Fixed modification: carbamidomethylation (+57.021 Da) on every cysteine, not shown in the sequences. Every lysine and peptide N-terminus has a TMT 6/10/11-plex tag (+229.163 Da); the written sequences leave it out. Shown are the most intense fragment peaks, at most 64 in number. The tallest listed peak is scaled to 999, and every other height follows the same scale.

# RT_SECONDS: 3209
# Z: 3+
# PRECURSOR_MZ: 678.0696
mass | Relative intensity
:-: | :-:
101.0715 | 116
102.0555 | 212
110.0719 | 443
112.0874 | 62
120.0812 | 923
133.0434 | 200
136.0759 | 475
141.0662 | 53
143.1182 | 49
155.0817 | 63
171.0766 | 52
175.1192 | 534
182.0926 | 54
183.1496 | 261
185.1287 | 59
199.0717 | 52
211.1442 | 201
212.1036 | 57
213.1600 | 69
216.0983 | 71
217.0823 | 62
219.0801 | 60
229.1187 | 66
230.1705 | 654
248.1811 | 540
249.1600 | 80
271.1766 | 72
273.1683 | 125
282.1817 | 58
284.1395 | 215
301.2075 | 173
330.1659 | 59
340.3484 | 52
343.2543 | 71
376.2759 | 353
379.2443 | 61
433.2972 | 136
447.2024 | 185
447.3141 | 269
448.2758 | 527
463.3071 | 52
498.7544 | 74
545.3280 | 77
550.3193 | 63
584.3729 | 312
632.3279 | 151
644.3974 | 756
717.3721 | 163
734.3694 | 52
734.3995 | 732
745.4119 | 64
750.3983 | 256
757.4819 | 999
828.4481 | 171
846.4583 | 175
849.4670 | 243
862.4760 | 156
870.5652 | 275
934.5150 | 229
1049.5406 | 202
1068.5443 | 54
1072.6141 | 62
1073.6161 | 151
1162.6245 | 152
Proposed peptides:
* AFPVLLLDTVPWYLR - 99%
Modified residues: only the fixed ones
Monoisotopic mass: 2031.1760 Da
Error: +5.4 ppm
Bond coverage: 10 of 14
Species: Homo sapiens
Residues the ladder does not order: T9-V10, P11-L14
Ions assigned: 175.1192: y1; 734.3995: y5; 934.5150: y7; 1049.5406: y8; 1162.6245: y9; 301.2075: b1; 448.2758: b2; 545.3280: b3; 644.3974: b4; 757.4819: b5; 870.5652: b6; 271.1766: y2-NH3; 717.3721: y5-NH3; 199.0717: int(DT-H2O); 213.1600: int(VL); 217.0823: int(DT); 229.1187: int(LD); 284.1395: int(PW); 330.1659: int(LDT); 447.2024: int(PWY); 112.0874: imm. R-NH3; 120.0812: imm. F; 136.0759: imm. Y; 230.1705: cleaved tag

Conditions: Species sampled: Homo sapiens. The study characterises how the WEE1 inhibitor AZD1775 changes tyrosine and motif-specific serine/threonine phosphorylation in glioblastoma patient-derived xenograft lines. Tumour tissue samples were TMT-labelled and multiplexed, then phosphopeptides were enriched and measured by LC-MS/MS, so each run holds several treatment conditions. Proteins were subjected to digestion with trypsin. Acquired with HCD fragmentation.